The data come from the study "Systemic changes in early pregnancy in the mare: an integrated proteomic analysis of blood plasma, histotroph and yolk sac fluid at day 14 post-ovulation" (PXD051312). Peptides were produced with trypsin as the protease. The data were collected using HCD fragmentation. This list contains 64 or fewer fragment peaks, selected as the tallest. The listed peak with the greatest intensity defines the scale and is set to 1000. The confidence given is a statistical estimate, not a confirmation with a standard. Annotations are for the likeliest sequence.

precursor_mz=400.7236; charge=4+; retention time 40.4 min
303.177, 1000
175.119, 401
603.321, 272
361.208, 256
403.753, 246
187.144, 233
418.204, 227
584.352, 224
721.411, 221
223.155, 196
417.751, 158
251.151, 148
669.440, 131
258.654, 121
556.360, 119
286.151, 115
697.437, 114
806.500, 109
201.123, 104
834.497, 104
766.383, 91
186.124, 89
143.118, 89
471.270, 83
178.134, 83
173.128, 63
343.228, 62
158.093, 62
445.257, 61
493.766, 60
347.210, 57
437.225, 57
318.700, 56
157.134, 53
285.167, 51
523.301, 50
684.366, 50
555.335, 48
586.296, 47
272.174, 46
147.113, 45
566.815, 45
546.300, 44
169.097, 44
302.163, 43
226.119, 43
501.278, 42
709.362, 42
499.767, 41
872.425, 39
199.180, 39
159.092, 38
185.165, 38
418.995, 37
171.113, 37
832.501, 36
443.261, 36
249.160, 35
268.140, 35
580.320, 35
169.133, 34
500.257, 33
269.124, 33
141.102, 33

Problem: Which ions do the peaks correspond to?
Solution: y(1) +R (175.119), y(2) +Q (303.177), y(3) +D (418.204), y(4) +K (546.300), y(5) +G (603.321), y(5)^2 (302.163), y(6) +Y (766.383), b(2) +HL (251.151), b(7) (721.411), b(7)^2 (361.208), b(8) +L (834.497), b(8)^2 (417.751), y(1)-17 (158.093), y(2)-18 (285.167), y(2)-17 (286.151), y(5)-17 (586.296), a(2) (223.155), a(8) (806.500), int. LG-28 (143.118), int. LG (171.113), int. SL-28 (173.128), int. GK (186.124), int. SL (201.123)

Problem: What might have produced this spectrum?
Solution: HLGRSLGLYGKDQR, probability 0.99

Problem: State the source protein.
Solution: Glutathione S-transferase (LOC100053249, F6VSN2), residues 82 to 95.

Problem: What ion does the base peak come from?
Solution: The signal at m/z 303.177 corresponds to y(2), namely the last 2 residues (QR), charge 1+.

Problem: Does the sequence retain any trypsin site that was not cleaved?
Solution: 2 in total, after R4 and K11.